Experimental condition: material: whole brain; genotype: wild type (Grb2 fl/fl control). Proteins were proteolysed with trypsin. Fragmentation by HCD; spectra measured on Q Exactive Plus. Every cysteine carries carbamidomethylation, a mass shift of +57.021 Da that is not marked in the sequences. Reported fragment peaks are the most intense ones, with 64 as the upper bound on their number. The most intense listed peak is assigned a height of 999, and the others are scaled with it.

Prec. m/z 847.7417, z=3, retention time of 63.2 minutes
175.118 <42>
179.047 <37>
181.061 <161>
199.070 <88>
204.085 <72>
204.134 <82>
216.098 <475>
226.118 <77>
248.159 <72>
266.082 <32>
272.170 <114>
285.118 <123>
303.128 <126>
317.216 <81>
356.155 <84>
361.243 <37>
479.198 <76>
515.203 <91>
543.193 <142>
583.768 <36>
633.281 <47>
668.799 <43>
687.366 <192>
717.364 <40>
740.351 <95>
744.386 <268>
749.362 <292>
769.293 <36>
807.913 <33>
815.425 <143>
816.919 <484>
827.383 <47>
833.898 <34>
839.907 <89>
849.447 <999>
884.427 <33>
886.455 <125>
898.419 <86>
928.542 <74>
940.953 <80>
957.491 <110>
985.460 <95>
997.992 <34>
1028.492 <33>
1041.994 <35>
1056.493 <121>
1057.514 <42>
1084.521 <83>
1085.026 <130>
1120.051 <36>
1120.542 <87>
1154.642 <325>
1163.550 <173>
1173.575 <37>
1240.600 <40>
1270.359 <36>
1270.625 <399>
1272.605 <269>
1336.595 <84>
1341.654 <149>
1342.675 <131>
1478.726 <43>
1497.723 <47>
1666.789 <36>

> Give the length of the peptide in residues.
The peptide has 27 residues.

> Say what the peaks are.
204.13 is y2; 317.22 is y3; 687.37 is y7; 744.39 is y8; 815.43 is y9; 886.46 is y10; 957.49 is y11; 1173.58 is y13; 1270.63 is y14; 1341.65 is y15; 1478.73 is y16; 1666.79 is y18; 833.90 is y18^2+; 940.95 is y20^2+; 1084.52 is y23^2+; 1120.05 is y24^2+; 1163.55 is y25^2+; 216.10 is b2; 303.13 is b3; 199.07 is b2-NH3; 285.12 is b3-H2O; 356.16 is b4-H2O; 226.12 is internal-AGP; 1085.03 is y23^2+ M+1

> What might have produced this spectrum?
SQSASSIDVSTHAPSEAAAGPGSELGK (high)